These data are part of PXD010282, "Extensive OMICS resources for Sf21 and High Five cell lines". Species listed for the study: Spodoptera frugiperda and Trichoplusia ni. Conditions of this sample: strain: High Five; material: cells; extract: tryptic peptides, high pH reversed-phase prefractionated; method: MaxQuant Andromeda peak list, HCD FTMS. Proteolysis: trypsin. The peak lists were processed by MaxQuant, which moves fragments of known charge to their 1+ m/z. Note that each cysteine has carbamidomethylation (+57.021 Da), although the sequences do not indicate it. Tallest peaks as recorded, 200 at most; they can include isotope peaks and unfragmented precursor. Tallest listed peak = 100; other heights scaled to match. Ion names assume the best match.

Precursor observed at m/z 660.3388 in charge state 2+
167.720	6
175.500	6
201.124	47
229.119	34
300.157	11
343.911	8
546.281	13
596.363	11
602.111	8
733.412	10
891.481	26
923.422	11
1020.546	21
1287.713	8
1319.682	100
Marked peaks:
y6: 733.41
y8: 891.48
y10 2+: 546.28
b2: 229.12
b3: 300.16
b9: 923.42
a2: 201.12
Best hit: DLAESAHAQHIK
Est. probability: 99%
Modifications: none
Molecular formula: C56H90N18O19
Precursor mass error: +0.1 ppm
Matched intensity: 48%
Backbone bonds with an ion: 5 of 11
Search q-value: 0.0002
Order not shown by the fragments: D1-L2, S5-A6, H7-Q9, H10-K12